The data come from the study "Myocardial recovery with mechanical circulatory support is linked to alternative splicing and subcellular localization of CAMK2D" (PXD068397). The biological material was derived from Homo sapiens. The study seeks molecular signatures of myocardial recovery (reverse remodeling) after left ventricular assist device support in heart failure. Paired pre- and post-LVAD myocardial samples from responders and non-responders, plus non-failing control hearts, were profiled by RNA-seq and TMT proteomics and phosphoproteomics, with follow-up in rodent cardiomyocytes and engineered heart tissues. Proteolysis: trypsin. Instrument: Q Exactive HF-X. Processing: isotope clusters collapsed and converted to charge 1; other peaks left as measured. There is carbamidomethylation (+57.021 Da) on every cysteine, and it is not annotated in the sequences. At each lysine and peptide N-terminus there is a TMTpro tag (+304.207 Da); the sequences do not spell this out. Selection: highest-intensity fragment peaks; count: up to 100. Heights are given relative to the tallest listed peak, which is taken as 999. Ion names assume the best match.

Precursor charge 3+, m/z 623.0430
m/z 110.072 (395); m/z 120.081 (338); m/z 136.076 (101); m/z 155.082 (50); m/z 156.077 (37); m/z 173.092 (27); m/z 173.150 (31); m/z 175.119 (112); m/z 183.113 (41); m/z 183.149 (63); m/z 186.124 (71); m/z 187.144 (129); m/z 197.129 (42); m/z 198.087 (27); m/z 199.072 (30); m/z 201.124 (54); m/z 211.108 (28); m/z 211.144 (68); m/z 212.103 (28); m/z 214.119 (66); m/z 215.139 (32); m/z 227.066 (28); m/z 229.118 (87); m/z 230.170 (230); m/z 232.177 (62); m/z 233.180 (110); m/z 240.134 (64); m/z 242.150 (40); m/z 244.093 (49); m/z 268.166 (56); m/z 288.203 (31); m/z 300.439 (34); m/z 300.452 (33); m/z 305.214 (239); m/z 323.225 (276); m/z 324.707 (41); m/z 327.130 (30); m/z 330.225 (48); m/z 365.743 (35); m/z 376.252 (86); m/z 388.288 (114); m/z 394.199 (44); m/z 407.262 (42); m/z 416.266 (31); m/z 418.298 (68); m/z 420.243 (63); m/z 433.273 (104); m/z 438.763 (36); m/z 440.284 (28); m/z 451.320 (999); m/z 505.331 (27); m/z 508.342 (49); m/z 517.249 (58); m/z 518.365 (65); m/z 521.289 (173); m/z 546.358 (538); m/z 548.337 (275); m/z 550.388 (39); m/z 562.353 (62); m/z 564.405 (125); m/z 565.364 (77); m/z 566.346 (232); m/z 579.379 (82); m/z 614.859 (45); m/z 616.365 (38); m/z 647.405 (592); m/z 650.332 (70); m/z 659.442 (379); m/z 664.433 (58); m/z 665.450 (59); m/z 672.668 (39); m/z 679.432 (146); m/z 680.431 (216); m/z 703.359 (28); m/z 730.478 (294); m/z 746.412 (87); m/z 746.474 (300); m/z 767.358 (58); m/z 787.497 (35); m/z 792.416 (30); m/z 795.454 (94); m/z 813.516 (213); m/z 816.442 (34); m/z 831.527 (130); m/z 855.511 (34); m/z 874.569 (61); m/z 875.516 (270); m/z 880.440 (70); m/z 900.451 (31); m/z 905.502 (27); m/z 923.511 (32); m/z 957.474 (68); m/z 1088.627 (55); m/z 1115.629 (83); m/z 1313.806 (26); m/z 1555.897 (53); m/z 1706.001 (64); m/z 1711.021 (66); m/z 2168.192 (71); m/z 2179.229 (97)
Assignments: 305.21 intact tag, 376.25 b1, 433.27 b2, 451.32 y1, 518.37 a3, 546.36 b3, 562.35 y2-NH3, 579.38 y2, 659.44 b4, 680.43 y3, 730.48 b5, 795.45 y4, 813.52 b6-H2O, 831.53 b6, 905.50 y5-H2O, 923.51 y5
Top hit: AGLLATLQDTQK (0.99)
Mods: only the fixed ones; Formula: C70[13C]14H145N17[15N]4O25; Monoisotopic mass: 1866.1072 Da; Error: +0.0 ppm; Backbone bonds with an ion: 11 of 11; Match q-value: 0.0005; Source protein: Protein bicaudal D homolog 2 (BICD2, Q8TD16); Organism: Homo sapiens; Neutral mass: 1866.107 Da